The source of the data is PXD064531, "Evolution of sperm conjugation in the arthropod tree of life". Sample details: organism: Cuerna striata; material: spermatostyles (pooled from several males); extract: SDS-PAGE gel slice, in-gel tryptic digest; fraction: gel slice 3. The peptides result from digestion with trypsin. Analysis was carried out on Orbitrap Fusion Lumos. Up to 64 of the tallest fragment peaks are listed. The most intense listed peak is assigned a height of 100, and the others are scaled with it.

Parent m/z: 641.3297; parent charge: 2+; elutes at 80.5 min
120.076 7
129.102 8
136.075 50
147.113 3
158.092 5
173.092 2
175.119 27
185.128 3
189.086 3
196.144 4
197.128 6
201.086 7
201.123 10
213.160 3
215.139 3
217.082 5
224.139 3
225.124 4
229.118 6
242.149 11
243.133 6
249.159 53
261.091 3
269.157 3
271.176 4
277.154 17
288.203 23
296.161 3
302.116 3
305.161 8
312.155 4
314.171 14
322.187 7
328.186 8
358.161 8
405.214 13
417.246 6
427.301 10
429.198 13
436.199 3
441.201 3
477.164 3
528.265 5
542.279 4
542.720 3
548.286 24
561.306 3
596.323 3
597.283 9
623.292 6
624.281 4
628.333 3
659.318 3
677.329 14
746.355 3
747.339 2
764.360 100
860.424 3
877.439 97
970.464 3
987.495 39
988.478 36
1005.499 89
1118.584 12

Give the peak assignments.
{"y_6": 764.360, "y_7": 877.439, "y_8": 1005.499, "a_2": 249.159, "imm. Y": 136.075, "y_8-H2O": 987.495, "y_8-NH3": 988.478, "y_1": 175.119, "y_4": 548.286, "y_2": 288.203, "b_2": 277.154, "y_5": 677.329, "b_3": 405.214, "y_9": 1118.584, "internal LQ": 242.149, "internal LS": 201.123, "internal EI": 243.133, "y_3": 417.246, "internal SE": 217.082, "y_1-NH3": 158.092, "y_2-NH3": 271.176, "internal EI-H2O": 225.124, "y_6-H2O": 746.355, "internal SE-CO": 189.086, "y_5-H2O": 659.318, "internal EM": 261.091, "internal SEME": 477.164, "internal EI-CO": 215.139, "y_7-NH3": 860.424, "y_6-NH3": 747.339}

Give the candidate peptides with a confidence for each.
YLQLSEMEIR (secure)

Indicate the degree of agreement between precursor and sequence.
Theoretical m/z = 641.3290, thus error = +1.1 ppm.

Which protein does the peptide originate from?
Serine/threonine-protein phosphatase (g.8105, A0A1B6GV15, Cuerna arida), residues 22 to 31.

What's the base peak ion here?
It is y_6 at m/z 764.360: the last 6 residues (SEMEIR), charge 1+.

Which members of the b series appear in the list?
b2 and b3.